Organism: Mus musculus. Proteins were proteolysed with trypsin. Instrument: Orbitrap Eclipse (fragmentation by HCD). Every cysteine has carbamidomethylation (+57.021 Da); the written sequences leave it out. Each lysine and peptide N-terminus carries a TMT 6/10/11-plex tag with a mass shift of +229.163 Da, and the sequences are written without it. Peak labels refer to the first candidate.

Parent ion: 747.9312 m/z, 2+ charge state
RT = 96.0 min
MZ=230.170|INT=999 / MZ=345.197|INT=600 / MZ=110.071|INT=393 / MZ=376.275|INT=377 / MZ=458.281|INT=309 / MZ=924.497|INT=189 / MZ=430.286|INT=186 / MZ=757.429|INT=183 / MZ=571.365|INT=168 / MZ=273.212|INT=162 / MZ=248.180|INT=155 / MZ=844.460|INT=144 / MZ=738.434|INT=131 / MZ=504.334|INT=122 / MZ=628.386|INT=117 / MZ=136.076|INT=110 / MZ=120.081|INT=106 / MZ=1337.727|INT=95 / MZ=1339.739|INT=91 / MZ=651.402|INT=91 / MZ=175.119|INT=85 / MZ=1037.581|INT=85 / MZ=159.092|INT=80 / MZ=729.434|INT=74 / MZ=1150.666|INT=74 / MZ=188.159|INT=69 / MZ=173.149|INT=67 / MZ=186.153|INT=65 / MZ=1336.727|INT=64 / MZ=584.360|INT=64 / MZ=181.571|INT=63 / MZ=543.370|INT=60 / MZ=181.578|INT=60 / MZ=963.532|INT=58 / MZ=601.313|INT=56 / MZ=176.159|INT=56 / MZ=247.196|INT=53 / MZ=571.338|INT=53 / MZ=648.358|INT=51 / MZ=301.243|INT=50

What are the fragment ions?
120.081: F immonium | 230.170: intact tag | 345.197: b1 | 376.275: y1 | 430.286: a2 | 458.281: b2 | 504.334: y2 | 543.370: a3 | 571.365: b3 | 628.386: b4 | 651.402: y3 | 729.434: a5 | 738.434: y4 | 757.429: b5 | 844.460: b6 | 924.497: y6 | 1037.581: y7 | 1150.666: y8

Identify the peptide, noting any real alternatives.
DLLGESFQK
Confidence: 0.99

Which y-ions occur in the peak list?
y1, y2, y3, y4, y6, y7 and y8.

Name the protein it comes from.
E3 ubiquitin-protein ligase ZNF598 (Znf598, Q80YR4), residues 805 to 813.

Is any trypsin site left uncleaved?
Missed sites: 0.